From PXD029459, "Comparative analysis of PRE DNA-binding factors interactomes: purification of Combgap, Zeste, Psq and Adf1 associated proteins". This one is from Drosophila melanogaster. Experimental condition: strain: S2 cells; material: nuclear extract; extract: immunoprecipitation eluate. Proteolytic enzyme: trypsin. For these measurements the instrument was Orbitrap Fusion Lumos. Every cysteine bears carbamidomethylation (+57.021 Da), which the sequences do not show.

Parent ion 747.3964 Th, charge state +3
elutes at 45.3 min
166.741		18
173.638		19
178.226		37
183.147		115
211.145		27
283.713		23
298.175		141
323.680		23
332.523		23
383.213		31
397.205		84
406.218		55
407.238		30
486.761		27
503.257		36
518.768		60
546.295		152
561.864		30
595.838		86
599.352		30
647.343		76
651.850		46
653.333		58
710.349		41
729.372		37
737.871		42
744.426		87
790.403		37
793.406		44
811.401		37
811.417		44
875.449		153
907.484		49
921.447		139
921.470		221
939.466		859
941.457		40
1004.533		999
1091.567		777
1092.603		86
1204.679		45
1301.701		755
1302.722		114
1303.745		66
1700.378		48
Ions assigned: 1004.53 = y8, 939.47 = b9, 1091.57 = y9, 1301.70 = y11, 921.47 = b9-H2O, 546.30 = y9 2+, 298.18 = internal PLS, 183.15 = internal PL-CO, 744.43 = y6, 397.21 = b8-H2O 2+, 518.77 = b10 2+, 653.33 = b6, 406.22 = b8 2+, 907.48 = y7, 1204.68 = y10, 793.41 = b8-H2O, 811.42 = b8, 407.24 = b4, 211.15 = internal PL
Candidate peptides:
1. LGHVVM(+15.99)GTQPLSPYQQLVEK, 90%
Mass error: +0.1 ppm | Bonds covered: 9 of 19 | Organism: Drosophila melanogaster | Observed mass: 2239.167 Da